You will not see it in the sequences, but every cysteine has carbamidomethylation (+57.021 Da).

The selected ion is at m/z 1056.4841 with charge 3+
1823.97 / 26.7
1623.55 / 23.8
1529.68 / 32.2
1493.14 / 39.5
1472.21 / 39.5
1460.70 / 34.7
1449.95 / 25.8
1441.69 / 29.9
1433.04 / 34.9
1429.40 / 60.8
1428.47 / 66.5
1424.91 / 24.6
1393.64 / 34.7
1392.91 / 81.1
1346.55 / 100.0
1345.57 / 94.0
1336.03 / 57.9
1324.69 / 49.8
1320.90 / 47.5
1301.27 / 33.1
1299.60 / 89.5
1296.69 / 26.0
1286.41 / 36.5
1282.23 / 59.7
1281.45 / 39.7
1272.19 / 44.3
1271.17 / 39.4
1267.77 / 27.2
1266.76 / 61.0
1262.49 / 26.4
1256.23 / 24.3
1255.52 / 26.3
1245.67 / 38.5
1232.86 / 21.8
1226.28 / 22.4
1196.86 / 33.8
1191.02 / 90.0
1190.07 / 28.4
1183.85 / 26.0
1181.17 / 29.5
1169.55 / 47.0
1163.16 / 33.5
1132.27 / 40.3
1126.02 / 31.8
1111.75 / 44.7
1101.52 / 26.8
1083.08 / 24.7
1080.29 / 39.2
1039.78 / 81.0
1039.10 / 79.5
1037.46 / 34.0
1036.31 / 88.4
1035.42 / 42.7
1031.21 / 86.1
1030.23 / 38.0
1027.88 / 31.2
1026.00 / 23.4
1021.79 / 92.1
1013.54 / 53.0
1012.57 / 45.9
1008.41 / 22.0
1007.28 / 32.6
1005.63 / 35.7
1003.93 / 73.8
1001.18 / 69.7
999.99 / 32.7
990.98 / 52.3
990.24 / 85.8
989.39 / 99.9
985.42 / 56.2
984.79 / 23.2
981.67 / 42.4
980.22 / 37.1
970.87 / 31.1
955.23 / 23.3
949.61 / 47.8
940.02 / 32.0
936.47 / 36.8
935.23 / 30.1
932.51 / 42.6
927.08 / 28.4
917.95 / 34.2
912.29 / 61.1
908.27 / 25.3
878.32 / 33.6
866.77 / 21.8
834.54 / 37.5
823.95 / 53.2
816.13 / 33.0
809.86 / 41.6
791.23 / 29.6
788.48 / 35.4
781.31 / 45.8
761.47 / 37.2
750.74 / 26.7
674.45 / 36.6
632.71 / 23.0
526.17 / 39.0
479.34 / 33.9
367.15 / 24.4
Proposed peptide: SPQADAGYDVADYRVVDPM(+15.99)FGSTEEFER
Probability correct: 90%
Next best: -
PTMs: oxidation on M19; Formula: C137H199N35O50S; Bonds covered: 11 of 27; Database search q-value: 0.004; Order not shown by the fragments: S1-Q3, D5-A6, Y8-D9, V10-D12, R14-V16, P18-M19, F20-F26, E27-R28
Explained peaks:
b4-NH3	367.15
y22+++	866.77
y15++	908.27
b17++	912.29
y16++	989.39
y9	1101.52
y19++	1132.27
y21-H2O++ or y21-NH3++	1262.49
y21++	1271.17
y22++	1299.60
y11	1345.57
y24++	1392.91
y25++	1428.47
b26++	1433.04
y12	1460.70

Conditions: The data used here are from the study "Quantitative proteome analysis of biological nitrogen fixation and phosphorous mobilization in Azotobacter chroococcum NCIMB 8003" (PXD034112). Sample details: organism: Azotobacter chroococcum; strain: NCIMB 8003; material: cells. The digesting enzyme was trypsin. MS2 spectra: CID, acquired on Orbitrap Fusion. Low-resolution MS/MS; allow 0.5 m/z on fragment masses.